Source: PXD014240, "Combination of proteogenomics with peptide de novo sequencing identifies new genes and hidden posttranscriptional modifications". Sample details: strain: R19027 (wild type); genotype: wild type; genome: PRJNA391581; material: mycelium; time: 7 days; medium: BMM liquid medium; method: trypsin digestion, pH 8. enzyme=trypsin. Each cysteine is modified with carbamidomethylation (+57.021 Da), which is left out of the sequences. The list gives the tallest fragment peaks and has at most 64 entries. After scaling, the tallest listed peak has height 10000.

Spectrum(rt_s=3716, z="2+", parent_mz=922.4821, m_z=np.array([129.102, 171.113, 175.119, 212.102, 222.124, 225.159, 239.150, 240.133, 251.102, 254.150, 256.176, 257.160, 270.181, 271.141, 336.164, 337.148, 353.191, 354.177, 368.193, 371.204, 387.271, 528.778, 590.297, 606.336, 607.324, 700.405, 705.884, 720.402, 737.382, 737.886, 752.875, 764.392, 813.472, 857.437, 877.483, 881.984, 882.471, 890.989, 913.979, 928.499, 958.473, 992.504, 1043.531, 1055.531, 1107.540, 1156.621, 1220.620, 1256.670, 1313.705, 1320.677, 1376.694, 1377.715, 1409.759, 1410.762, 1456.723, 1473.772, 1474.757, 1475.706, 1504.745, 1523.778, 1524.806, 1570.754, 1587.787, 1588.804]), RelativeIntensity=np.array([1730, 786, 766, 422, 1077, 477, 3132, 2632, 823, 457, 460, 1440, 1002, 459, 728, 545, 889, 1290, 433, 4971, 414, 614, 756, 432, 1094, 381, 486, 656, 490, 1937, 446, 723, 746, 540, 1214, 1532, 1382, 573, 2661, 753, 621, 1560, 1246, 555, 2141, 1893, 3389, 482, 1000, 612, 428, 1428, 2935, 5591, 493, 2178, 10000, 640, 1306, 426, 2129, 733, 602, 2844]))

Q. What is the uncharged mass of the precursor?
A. 1842.950 Da, which is the difference m/z − 1.00728 multiplied by 2.

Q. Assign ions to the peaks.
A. 371.204 = b3, 1220.620 = y10, 239.150 = b2-H2O, 1409.759 = y13-CH4SO, 913.979 = precursor-NH3^2, 240.133 = b2-NH3, 1473.772 = y13, 1107.540 = y9, 1156.621 = y10-CH4SO, 992.504 = y8, 257.160 = b2, 354.177 = b3-NH3, 1043.531 = y9-CH4SO, 877.483 = y7, 607.324 = b6-NH3, 270.181 = internal GVL, 353.191 = b3-H2O, 175.119 = y1, 1570.754 = y14-NH3, 764.392 = y6, 720.402 = b7-NH3, 1587.787 = y14, 1456.723 = y13-NH3, 737.382 = y13^2, 254.150 = internal PGV, 368.193 = internal NPGV, 606.336 = b6-H2O, 1376.694 = y12, 387.271 = y3

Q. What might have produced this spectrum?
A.
1. QKNPGVLDDLTM(ox)EVLR - confident

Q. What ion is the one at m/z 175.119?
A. m/z 175.119 = y1; the last residue (R), charge 1+.

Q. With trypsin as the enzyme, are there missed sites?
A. It contains 1, located after K2.